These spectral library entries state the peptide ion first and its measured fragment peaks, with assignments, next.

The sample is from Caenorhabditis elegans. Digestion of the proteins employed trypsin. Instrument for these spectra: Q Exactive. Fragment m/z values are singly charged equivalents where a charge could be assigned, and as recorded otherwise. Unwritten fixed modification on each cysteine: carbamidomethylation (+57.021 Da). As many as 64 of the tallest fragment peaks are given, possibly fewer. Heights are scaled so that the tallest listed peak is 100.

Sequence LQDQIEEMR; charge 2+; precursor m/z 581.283
152.056	13	?
157.133	5	?
158.870	2	?
175.119	25	y1
183.114	3	?
185.092	3	?
193.097	100	?
221.074	7	?
221.092	19	?
225.123	5	b2-NH3
242.149	6	b2
244.092	6	?
251.102	5	?
283.143	3	?
290.113	18	?
306.161	7	y2
323.743	3	?
336.118	6	?
435.199	4	y3
440.591	3	?
440.823	4	?
453.979	3	?
463.012	3	?
476.245	6	?
515.736	9	y8-H2O(2+)
564.240	13	y4
577.294	31	?
619.524	3	?
677.330	6	y5
678.336	45	?
805.391	11	y6
825.410	22	?
827.403	15	?
850.411	8	?
860.405	3	?
920.414	81	y7
932.527	4	?
940.437	69	?
1002.223	3	?
Match confidence: 0.99

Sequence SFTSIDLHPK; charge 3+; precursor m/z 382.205
143.081	5	?
144.080	4	?
147.113	23	y1
152.056	6	?
157.133	15	?
159.091	2	?
161.092	20	int TS-CO
162.091	11	?
165.102	2	?
169.096	1	?
169.133	4	?
171.076	2	int TS-H2O
173.128	23	int SI-CO
175.119	5	?
176.107	2	?
185.128	7	?
189.087	11	int TS
197.128	5	?
199.180	9	?
201.123	6	int SI
207.113	100	a2
209.128	2	?
212.139	2	?
221.128	2	?
226.155	13	y2-H2O
227.139	2	y2-NH3
227.176	2	?
235.108	4	b2
235.119	3	int HP
244.165	80	y2
247.658	4	y4(2+)
251.150	7	int LH
254.149	3	?
270.168	27	?
272.171	2	?
313.674	2	?
350.200	4	?
352.161	2	?
361.714	3	y6(2+)
366.178	17	int DLH
369.187	2	?
404.195	9	?
410.711	3	?
419.715	4	?
442.278	8	?
451.265	2	?
479.260	5	int IDLH
494.310	9	y4
516.258	8	?
539.330	15	?
545.316	2	?
566.294	2	?
599.358	2	?
609.335	32	y5
612.345	8	?
626.342	4	?
629.338	3	?
644.387	10	?
715.426	3	?
716.370	40	?
722.422	12	y6
759.414	3	?
787.408	28	?
809.451	8	y7
Match confidence: 0.99

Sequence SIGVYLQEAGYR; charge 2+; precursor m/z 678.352
157.561	11	?
159.756	11	?
173.128	89	a2
174.159	33	?
175.118	12	y1
215.137	22	?
247.106	17	?
250.233	10	?
258.144	36	b3
484.695	12	?
533.261	13	?
567.318	13	?
581.257	15	?
636.120	13	?
723.351	15	y6
812.588	13	?
836.427	57	y7
870.898	13	?
999.487	100	y8
1155.579	60	y10
1164.953	13	?
Match confidence: 0.99

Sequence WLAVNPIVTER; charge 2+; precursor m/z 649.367
153.863	12	?
159.091	44	imm. W
174.737	15	?
175.118	34	y1
186.316	14	?
272.175	41	a2
285.151	14	?
300.170	19	b2
371.208	28	b3
635.997	24	?
714.415	29	y6
828.450	33	y7
955.680	17	?
998.562	100	y9
1111.646	25	y10
Match confidence: 0.99

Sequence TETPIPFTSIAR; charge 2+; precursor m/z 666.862
140.070	1	?
149.044	2	?
152.056	2	?
167.055	2	?
171.112	1	int TP-CO
175.119	2	y1
181.097	1	int TP-H2O
183.149	15	int PI-CO
185.092	2	?
199.107	3	int TP
203.102	14	a2
211.144	4	int PI
213.086	2	b2-H2O
225.041	4	?
231.097	27	b2
239.094	4	?
285.009	3	?
294.180	5	int TPI-H2O
299.061	2	?
312.191	3	int TPI
332.146	7	b3
341.016	4	?
355.070	7	?
359.028	32	?
385.170	5	?
387.216	1	y7-H2O(2+)
429.087	6	?
524.272	2	b5-H2O
547.319	3	y5
694.388	3	y6
791.439	100	y7
904.517	4	y8
1001.575	46	y9
1084.618	5	y10-H2O
1102.623	10	y10
Match confidence: 0.99